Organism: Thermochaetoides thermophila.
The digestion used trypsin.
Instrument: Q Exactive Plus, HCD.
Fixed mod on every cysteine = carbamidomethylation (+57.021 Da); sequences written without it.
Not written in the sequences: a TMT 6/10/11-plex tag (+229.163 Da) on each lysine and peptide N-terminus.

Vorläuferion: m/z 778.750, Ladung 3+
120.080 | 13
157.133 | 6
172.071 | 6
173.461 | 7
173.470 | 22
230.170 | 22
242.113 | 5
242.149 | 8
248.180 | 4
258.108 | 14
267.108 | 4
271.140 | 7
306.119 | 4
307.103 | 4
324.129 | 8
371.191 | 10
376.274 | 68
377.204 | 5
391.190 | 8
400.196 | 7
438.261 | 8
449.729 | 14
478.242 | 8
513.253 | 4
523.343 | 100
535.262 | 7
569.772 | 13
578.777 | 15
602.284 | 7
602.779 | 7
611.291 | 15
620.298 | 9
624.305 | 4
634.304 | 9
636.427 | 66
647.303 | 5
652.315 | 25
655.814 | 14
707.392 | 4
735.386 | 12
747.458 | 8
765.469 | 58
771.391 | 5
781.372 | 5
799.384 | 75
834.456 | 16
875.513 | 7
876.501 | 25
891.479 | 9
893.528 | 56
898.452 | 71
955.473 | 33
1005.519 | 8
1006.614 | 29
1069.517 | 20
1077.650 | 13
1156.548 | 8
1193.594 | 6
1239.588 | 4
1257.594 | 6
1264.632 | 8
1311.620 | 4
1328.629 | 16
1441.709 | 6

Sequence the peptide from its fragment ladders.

The precursor is at m/z 778.750, its charge is 3+, and its neutral mass is 2333.228 Da.

Series: y; read from: C-terminus; start: water plus a proton (19.018):
y1 376.274: +357.256 = K(+229.16)
y2 523.343: +147.069 = F
y3 636.427: +113.084 = L/I
y4 765.469: +129.042 = E
y5 893.528: +128.059 = Q
y6 1006.614: +113.086 = L/I
y7 1077.650: +71.036 = A
Last y ion to whole peptide (MH+): 1256.59 = residues left unassigned

In the b series, reading runs from the N-terminus and begins at a proton (1.007):
b1 377.204: +376.197 = M(+15.99) with the terminal +229.16
b? 652.315: +275.111 = a mass that would fit F + Q, or M(+15.99) + Q
b? 799.384: +147.069 = F
b? 898.452: +99.068 = V
b? 955.473: +57.021 = G
b? 1069.517: +114.044 = N
b? 1156.548: +87.031 = S
b? 1257.594: +101.046 = T
b? 1328.629: +71.035 = A
b? 1441.709: +113.080 = L/I

These steps get as far as M[Oxidation]<gap 275.111>FVGNSTALQELFK, leaving the gaps open. Leu and Ile weigh the same, so both are written L.

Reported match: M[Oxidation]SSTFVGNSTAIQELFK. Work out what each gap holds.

SST accounts for the 275.111 gap (calc. 275.112).
Whole peptide: calculated 2333.234 Da, measured 2333.228.

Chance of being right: 99%
Fragment matches:
120.080: imm(F)
172.071: internal GN
230.170: tag ion
242.149: internal IQ
258.108: internal QE
271.140: internal VGN
371.191: internal IQE
376.274: y(1)
377.204: b(1)
438.261: y(5)-H2O++
523.343: y(2)
634.304: b(4)-H2O
636.427: y(3)
652.315: b(4)
735.386: b(5)-CH4SO
747.458: y(4)-H2O
765.469: y(4)
771.391: a(5)
781.372: b(5)-H2O
799.384: b(5)
834.456: b(6)-CH4SO
875.513: y(5)-H2O
876.501: y(5)-NH3
891.479: b(7)-CH4SO
893.528: y(5)
898.452: b(6)
955.473: b(7)
1005.519: b(8)-CH4SO
1006.614: y(6)
1069.517: b(8)
1077.650: y(7)
1156.548: b(9)
1193.594: b(10)-CH4SO
1239.588: b(10)-H2O
1257.594: b(10)
1264.632: b(11)-CH4SO
1328.629: b(11)
1441.709: b(12)